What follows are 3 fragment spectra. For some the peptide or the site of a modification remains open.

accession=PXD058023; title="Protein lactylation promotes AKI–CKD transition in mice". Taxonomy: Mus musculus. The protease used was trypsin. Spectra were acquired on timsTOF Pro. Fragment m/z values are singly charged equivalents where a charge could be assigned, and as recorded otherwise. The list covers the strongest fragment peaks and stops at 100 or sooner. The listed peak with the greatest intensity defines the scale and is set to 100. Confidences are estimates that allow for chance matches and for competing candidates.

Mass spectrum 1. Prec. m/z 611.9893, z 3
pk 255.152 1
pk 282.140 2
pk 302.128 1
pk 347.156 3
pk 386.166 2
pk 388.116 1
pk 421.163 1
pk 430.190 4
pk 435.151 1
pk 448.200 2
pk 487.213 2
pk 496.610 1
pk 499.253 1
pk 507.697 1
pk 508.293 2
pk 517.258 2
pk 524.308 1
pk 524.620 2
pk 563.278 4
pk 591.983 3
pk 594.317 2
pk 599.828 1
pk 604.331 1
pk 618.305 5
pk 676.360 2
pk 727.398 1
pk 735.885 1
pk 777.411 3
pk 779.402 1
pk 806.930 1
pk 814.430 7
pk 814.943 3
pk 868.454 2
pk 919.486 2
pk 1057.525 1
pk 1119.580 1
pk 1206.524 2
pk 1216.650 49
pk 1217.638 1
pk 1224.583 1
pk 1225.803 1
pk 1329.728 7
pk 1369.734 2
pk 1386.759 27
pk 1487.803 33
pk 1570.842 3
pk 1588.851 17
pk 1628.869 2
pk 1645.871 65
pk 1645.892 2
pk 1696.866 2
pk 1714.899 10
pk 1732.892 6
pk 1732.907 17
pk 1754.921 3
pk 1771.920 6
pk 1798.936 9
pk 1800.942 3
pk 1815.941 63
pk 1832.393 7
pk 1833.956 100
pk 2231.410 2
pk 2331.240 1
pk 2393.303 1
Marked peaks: parent at 1833.956, y15 at 1645.871, y10 at 1216.650, y13 at 1487.803, y12 at 1386.759, y16 at 1732.907, y14 at 1588.851, y16-H2O at 1714.899, y11 at 1329.728, y15-H2O 2+ at 814.430, b7 at 618.305, b5-H2O at 430.190, y4 at 563.278, y6 at 777.411, y14-H2O at 1570.842, b4 at 347.156, y8 at 919.486, y4 2+ at 282.140, b6-H2O at 487.213, y15-NH3 at 1628.869, y5 at 676.360, y12-NH3 at 1369.734, b5 at 448.200, y10-H2O 2+ at 599.828, y9 at 1119.580, y13-NH3 2+ at 735.885
Suggested sequence: TSGTTGLPK[+72.0211]AATINHHR
Probability correct: 90%
Other contenders: none in contention
PTMs: lactylation on K9 | Monoisotopic mass: 1832.9493 Da | Backbone bonds with an ion: 12 of 16 | Organism: Mus musculus | Measured neutral mass: 1832.946 Da | Cleavage: one end was not made by the enzyme

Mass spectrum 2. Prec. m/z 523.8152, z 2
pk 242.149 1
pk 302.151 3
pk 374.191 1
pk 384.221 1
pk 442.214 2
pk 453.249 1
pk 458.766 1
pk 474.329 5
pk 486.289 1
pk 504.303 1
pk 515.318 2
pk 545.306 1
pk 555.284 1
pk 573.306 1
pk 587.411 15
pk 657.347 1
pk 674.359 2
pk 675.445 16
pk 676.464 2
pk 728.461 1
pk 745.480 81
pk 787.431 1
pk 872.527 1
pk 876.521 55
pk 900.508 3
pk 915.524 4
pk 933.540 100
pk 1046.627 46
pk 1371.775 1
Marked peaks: y8 at 933.540, y6 at 745.480, y7 at 876.521, parent at 1046.627, y4 at 587.411, y3 at 474.329, y8-H2O at 915.524, b3 at 302.151, b8 at 900.508, b5-H2O at 442.214, a6 at 545.306, int. ASLK[+86.0368] at 486.289, b6 at 573.306, a8 at 872.527, b7 at 787.431, y8-NH3 2+ at 458.766, y6-NH3 at 728.461
Suggested sequence: IGMASLK[+86.0368]IK
Probability correct: 90%
Other contenders: none in contention
PTMs: hydroxyisobutyrylation on K7 | Monoisotopic mass: 1045.6206 Da | Backbone bonds with an ion: 7 of 8 | Organism: Mus musculus | Measured neutral mass: 1045.616 Da

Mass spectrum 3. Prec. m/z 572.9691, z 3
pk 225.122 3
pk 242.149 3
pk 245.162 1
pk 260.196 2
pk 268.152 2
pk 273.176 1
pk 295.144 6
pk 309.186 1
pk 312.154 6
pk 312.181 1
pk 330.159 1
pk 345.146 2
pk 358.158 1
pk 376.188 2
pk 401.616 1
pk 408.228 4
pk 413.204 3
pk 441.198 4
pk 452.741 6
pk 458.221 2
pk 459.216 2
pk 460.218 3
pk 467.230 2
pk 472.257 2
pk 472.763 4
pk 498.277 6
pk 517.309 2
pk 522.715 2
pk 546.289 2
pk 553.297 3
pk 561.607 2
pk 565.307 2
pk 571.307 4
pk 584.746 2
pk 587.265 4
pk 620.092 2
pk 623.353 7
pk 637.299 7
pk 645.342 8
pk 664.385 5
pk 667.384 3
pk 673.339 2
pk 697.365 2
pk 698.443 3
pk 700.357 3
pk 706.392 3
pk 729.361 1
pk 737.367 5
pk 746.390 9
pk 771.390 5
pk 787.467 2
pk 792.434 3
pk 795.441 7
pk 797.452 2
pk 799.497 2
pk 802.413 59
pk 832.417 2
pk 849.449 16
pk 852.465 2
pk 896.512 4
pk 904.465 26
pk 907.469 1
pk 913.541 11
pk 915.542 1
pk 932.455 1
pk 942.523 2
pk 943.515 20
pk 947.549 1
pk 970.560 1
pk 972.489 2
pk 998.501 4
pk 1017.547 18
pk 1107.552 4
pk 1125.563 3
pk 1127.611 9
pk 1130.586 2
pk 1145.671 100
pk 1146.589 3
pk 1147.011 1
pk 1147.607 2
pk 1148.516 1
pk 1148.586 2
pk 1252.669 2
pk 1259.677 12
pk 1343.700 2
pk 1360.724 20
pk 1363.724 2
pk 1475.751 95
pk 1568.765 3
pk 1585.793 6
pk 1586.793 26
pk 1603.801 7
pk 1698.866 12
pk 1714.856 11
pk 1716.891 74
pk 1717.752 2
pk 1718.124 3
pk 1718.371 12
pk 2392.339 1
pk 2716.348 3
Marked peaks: y12 at 1475.751, parent at 1716.891, y13 2+ at 802.413, y13-NH3 at 1586.793, y7 at 904.465, y11 at 1360.724, y8 at 1017.547, y10 at 1259.677, y5 at 746.390, y4 at 645.342, y13 at 1603.801, y13-H2O at 1585.793, y7 2+ at 452.741, y3 at 498.277, b5 at 571.307, b4-NH3 at 441.198, b6 at 700.357, b2-NH3 at 225.122, b5-H2O at 553.297, y9 at 1146.589, b2 at 242.149, b4 at 458.221, y11-NH3 at 1343.700, y2 at 312.181, y5-NH3 at 729.361
Suggested sequence: IQDTIEITGTFK[+58.0055]HR
Probability correct: 75%
Other contenders: none in contention
Measured neutral mass: 1715.885 Da